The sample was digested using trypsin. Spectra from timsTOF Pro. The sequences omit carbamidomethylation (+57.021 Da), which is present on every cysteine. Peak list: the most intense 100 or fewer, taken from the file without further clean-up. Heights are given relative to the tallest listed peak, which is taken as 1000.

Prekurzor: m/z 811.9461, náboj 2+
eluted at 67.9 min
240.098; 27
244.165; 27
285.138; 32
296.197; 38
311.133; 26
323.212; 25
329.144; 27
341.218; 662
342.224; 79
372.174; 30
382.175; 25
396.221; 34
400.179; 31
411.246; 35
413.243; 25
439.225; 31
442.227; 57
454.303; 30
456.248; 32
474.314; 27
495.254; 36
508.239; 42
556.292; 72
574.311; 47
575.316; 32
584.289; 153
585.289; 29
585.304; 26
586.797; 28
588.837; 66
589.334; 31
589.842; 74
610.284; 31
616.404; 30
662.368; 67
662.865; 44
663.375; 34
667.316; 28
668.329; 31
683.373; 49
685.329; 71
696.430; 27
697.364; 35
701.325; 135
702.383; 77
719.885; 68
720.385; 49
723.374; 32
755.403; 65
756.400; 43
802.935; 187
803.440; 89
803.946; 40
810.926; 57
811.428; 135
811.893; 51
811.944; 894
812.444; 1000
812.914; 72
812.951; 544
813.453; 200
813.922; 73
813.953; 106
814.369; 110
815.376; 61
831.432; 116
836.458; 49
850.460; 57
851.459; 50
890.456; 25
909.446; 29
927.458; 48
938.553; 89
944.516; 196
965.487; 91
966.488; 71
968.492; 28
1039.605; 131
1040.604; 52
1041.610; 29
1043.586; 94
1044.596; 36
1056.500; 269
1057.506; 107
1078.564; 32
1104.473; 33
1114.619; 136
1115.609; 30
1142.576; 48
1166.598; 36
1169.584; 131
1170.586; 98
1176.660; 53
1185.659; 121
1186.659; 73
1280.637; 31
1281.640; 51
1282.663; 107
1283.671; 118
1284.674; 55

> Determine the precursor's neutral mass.
1621.878 Da, the result of (m/z minus 1.00728) times 2.

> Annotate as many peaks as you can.
m/z 244.165: y2
m/z 341.218: y3
m/z 342.224: y3 M+1
m/z 372.174: internal ELE
m/z 454.303: y4
m/z 556.292: a5
m/z 584.289: b5
m/z 585.289: b5 M+1
m/z 585.304: b10 2+
m/z 588.837: y10 2+
m/z 589.334: y10 2+ M+1
m/z 662.368: y11 2+
m/z 662.865: y11 2+ M+1
m/z 667.316: b6-H2O
m/z 685.329: b6
m/z 696.430: y6
m/z 719.885: y12 2+
m/z 720.385: y12 2+ M+1
m/z 755.403: y13 2+
m/z 802.935: precursor-H2O 2+
m/z 803.440: precursor-H2O 2+ M+1
m/z 803.946: precursor-H2O 2+ M+2
m/z 811.944: precursor 2+
m/z 812.444: precursor 2+ M+1
m/z 812.951: precursor 2+ M+2
m/z 813.453: precursor 2+ M+3
m/z 814.369: b7
m/z 815.376: b7 M+1
m/z 909.446: b8-H2O
m/z 927.458: b8
m/z 938.553: y8
m/z 1039.605: y9
m/z 1040.604: y9 M+1
m/z 1041.610: y9 M+2
m/z 1056.500: b9
m/z 1057.506: b9 M+1
m/z 1169.584: b10
m/z 1170.586: b10 M+1
m/z 1176.660: y10
m/z 1282.663: b11
m/z 1283.671: b11 M+1
m/z 1284.674: b11 M+2

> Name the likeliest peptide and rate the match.
LADFHTELELLPPK
Conf.: 0.99

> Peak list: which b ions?
b5, b6, b7, b8, b9, b10 and b11.